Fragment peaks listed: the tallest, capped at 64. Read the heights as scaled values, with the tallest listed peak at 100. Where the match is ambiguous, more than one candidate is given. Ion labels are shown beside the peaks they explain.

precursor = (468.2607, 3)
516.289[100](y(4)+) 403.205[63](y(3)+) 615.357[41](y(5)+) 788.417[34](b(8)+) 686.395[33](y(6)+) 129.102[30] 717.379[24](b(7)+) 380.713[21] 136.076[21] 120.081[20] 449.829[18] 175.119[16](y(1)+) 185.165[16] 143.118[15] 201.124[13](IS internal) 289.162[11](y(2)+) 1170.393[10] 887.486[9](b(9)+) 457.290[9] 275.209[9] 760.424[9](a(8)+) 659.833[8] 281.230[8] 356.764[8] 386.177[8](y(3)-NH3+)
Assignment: KAISSTEAVLNNR
Estimated probability: 99%
Mods: none | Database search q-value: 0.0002 | Residues the ladder does not order: K1-E7

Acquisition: The sample comes from Homo sapiens. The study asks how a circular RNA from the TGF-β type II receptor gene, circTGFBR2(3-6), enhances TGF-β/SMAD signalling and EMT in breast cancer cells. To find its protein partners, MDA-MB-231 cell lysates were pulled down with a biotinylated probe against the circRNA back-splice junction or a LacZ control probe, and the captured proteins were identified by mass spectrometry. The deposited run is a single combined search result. The sample: strain: MDA-MB-231; material: cell lysate; extract: RNA pull-down with biotinylated antisense probe, on-bead tryptic digest. The digest was prepared with trypsin. The fragmentation method was HCD, and the measurements were made on Orbitrap Exploris 480.